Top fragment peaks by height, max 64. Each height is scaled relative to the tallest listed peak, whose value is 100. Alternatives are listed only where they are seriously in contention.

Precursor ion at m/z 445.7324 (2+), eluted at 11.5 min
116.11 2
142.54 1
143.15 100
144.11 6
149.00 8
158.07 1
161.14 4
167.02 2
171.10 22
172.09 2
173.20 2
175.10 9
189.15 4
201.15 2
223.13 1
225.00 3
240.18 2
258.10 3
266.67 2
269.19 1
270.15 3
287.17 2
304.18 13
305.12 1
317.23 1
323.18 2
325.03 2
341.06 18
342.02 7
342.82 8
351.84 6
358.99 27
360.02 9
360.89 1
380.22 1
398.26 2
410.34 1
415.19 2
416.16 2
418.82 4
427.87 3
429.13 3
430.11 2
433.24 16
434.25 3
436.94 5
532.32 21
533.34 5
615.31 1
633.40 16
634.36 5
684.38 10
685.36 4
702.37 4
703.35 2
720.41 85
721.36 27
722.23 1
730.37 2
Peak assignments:
- y1 +R, 175.10
- y2 +Q[+0.9840], 304.18
- y3 +E, 433.24
- y4 +V, 532.32
- y5 +T, 633.40
- y6 +S, 720.41
- b2 +GI, 171.10
- b3 +S, 258.10
- y6-18, 702.37
- b3-18, 240.18
- a2, 143.15
- precursor-18^2, 436.94
- y3+i, 434.25
- y4+i, 533.34
- y5+i, 634.36
- y6+i, 721.36
Possible sequences: {"GISTVEQ[+0.9840]R": "99%"}
PTMs: deamidation on Q7
Theoretical neutral mass: 889.4505 Da
Precursor mass error: -0.3 ppm
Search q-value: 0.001
From protein: Endoglucanase F (celCCF, P37698)
Protein positions: 566-573
Organism: Ruminiclostridium cellulolyticum
Precursor neutral mass: 889.450 Da
Residues the ladder does not order: G1-I2

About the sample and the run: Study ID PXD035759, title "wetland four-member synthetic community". Conditions of this sample: organism: Ruminiclostridium cellulolyticum + Desulfovibrio vulgaris + Methanospirillum hungatei + Methanosaeta concilii; strain: H10 + Hildenborough + JF-1 + GP6; material: cells (quad-culture cell pellet); medium: modified VM medium with 10 g/L cellulose. Proteolysis: trypsin. Instrument: LTQ Orbitrap Elite; fragmentation: HCD. The fragment scans are low resolution (about ±0.5 m/z).